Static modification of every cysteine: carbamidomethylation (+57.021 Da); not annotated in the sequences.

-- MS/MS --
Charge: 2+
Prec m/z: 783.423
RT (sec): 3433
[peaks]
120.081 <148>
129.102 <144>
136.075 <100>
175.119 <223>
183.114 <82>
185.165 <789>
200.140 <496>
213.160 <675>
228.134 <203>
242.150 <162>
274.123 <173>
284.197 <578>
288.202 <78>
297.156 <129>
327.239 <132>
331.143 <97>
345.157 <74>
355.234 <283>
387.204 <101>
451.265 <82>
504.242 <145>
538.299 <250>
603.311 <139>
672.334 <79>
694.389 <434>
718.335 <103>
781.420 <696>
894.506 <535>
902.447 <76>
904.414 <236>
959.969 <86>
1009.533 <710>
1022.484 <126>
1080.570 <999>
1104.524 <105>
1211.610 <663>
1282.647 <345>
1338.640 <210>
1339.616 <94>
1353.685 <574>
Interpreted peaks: y1 = 175.119 | y2 = 288.202 | y3 = 451.265 | y4 = 538.299 | y6 = 694.389 | y7 = 781.420 | y8 = 894.506 | y9 = 1009.533 | y10 = 1080.570 | y11 = 1211.610 | y12 = 1282.647 | y13 = 1353.685 | b2 = 213.160 | b3 = 284.197 | b4 = 355.234 | b7 = 672.334 | a2 = 185.165 | a4 = 327.239 | int(VAA) = 242.150 | int(AAM) = 274.123 | int(AAMA) = 345.157 | immonium Y = 136.075
Shortlist:
#1 LVAAMADLSGVSYLR (prob. 99%)
Modified residues: none
Elemental formula: C69H116N18O21S
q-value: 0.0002
Residues the ladder does not order: L1-V2, G10-V11
Probably co-isolated: NISFTVWDVGGQDK, 2+, precursor 783.39. Ions: b2 = 228.134 | y5 = 504.242 | y6 = 603.311 | y7 = 718.335 | y8 = 904.414 | y12 = 1338.640

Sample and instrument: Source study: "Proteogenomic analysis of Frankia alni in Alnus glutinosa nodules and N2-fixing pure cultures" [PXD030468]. Origin (species): Frankia alni. Recorded for this sample: strain: ACN14a. Peptides were generated by digestion with trypsin. Instrument: Q Exactive HF.